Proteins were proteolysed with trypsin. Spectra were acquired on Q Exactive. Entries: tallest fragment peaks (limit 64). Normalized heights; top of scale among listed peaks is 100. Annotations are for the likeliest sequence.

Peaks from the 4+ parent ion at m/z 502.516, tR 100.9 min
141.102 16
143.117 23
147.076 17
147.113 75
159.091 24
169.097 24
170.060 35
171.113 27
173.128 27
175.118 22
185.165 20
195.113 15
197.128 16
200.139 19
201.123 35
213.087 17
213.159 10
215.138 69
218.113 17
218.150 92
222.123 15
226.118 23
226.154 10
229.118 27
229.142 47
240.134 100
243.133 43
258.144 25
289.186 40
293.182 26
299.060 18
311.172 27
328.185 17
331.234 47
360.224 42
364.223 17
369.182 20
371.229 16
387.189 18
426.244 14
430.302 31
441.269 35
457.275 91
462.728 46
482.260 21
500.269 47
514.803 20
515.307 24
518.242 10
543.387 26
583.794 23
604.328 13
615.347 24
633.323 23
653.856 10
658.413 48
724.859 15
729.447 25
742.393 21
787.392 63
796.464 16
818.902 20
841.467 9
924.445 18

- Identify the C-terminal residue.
  K, that is, lysine.

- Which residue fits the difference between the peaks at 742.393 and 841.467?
  The spacing comes out at 99.074. That corresponds to valine (V), residue mass 99.068.

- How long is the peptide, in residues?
  Its length is 19 residues.

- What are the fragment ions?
  147.113 (y1) | 218.150 (y2) | 289.186 (y3) | 360.224 (y4) | 457.275 (y5) | 229.142 (y5^2+) | 615.347 (y7) | 787.392 (y9) | 924.445 (y10) | 462.728 (y10^2+) | 583.794 (y12^2+) | 633.323 (y13^2+) | 818.902 (y16^2+) | 243.133 (b2) | 371.229 (b3) | 500.269 (b4) | 742.393 (b6) | 841.467 (b7) | 200.139 (y2-H2O) | 201.123 (y2-NH3) | 518.242 (y11-H2O^2+) | 482.260 (b4-H2O) | 215.138 (a2) | 141.102 (internal AP-CO) | 169.097 (internal AP) | 185.165 (internal VL-CO) | 213.159 (internal VL) | 229.118 (internal EV) | 240.134 (internal APA) | 258.144 (internal EK) | 311.172 (internal APAA) | 387.189 (internal EKE)

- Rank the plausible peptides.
  LEKEIEVLEHGDSAPAAAK
Match probability: 0.99

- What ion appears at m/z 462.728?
  The peak at m/z 462.728 is the ion y10^2+, which here means the last 10 residues (HGDSAPAAAK), charge 2+.

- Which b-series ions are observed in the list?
  b2, b3, b4, b6 and b7.

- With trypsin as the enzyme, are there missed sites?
  The sequence shows 1: after K3.